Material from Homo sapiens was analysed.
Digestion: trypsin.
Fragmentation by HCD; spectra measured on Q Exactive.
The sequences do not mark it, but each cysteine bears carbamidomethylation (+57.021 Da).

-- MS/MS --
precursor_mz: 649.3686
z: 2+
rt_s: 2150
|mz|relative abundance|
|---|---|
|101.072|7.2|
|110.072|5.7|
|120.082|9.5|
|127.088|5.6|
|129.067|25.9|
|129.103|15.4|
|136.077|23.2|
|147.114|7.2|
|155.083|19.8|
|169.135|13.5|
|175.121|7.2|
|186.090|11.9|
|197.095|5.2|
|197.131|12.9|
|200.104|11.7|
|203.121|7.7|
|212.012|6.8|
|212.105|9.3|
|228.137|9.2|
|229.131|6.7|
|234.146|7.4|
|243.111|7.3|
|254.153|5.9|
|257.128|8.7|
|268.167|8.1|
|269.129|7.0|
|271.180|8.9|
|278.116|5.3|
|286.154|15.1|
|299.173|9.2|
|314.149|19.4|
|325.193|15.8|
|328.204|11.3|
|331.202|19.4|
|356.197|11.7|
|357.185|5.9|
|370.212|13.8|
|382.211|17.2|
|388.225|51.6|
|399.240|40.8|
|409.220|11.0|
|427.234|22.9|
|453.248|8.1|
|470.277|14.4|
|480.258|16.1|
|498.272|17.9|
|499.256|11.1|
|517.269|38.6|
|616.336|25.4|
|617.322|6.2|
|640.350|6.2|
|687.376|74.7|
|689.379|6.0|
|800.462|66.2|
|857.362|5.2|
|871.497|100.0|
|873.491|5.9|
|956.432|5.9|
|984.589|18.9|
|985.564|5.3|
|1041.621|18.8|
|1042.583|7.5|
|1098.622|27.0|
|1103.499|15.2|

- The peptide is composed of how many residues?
  It contains 15 residues.

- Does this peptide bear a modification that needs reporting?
  None.

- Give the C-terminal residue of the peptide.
  Residue: lysine (K).

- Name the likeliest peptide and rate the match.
  1) AGAGGLAIAVEGPSK: 99%

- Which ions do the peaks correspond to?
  {"101.07": "a2", "127.09": "internal GP-CO", "129.07": "b2", "129.10": "y1-H2O", "147.11": "y1", "155.08": "internal GP", "186.09": "internal GAG", "200.10": "b3", "228.14": "internal GGL", "229.13": "a4", "234.15": "y2", "243.11": "internal GAGG", "257.13": "b4", "286.15": "a5", "299.17": "internal AGGL", "314.15": "b5", "331.20": "y3", "370.21": "y4-H2O", "388.23": "y4", "399.24": "a6", "409.22": "b6-H2O", "427.23": "b6", "470.28": "a7", "480.26": "b7-H2O", "498.27": "b7", "499.26": "y5-H2O", "517.27": "y5", "616.34": "y6", "640.35": "precursor-H2O²⁺", "687.38": "y7", "800.46": "y8", "871.50": "y9", "984.59": "y10", "1041.62": "y11", "1098.62": "y12"}